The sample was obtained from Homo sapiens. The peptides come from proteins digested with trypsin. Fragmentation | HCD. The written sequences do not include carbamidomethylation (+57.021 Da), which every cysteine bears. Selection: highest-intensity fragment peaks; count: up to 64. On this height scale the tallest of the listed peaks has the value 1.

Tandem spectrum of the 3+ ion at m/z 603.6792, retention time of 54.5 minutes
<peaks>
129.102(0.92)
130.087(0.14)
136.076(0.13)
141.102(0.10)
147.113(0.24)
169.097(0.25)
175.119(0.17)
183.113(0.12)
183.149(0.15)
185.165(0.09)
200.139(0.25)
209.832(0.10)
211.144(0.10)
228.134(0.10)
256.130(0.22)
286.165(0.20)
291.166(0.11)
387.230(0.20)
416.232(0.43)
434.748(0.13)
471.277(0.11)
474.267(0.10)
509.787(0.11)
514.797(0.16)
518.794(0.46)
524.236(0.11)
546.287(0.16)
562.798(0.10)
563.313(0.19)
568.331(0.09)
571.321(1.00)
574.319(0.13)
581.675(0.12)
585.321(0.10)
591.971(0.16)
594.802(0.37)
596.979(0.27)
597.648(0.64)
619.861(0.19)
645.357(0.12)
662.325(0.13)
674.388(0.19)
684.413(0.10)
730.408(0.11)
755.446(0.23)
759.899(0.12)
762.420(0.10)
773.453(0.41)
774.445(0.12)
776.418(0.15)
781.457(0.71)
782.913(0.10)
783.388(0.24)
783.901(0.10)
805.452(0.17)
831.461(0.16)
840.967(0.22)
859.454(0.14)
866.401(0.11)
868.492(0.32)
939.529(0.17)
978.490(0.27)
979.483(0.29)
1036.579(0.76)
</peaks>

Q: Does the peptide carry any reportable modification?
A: No reportable modification.

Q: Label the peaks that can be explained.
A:
175.119: y1
474.267: y4
571.321: y5
286.165: y5++
684.413: y6
781.457: y7
868.492: y8
434.748: y8++
939.529: y9
1036.579: y10
518.794: y10++
568.331: y11++
805.452: y16++
840.967: y17++
200.139: b2
546.287: b6
674.388: b7
773.453: b8
387.230: b8++
471.277: b10++
514.797: b11++
563.313: b12++
619.861: b13++
509.787: y10-H2O++
183.113: b2-NH3
755.446: b8-H2O
141.102: int PA-CO
169.097: int PA
183.149: int PL-CO
211.144: int PL
256.130: int PAS

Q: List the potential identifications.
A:
1) KASSTAKVPASPLPGLER, high